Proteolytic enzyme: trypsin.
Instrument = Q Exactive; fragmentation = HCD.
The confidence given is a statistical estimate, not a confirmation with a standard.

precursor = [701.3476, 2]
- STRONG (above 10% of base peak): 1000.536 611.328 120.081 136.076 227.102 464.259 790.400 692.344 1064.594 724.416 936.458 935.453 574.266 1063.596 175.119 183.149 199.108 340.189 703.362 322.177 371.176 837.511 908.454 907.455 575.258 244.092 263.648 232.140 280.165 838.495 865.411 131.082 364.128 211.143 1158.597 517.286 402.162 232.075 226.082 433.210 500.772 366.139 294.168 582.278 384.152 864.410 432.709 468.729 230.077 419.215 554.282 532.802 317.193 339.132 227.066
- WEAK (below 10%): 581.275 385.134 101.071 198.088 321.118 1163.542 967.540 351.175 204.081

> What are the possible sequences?
QDGTPLSWWVGR
Match confidence: 0.99
Alternative assignments: none

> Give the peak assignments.
175.119 → y1 +R
232.140 → y2 +G
517.286 → y4 +WV
703.362 → y5 +W
790.400 → y6 +S
1000.536 → y8 +PL
500.772 → y8(2+)
1158.597 → y10 +GT
244.092 → b2 +QD
402.162 → b4 +GT
226.082 → b2-18
227.066 → b2-17
384.152 → b4-18
385.134 → b4-17
101.071 → a1
692.344 → parent-18(2+)

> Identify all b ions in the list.
b2 and b4.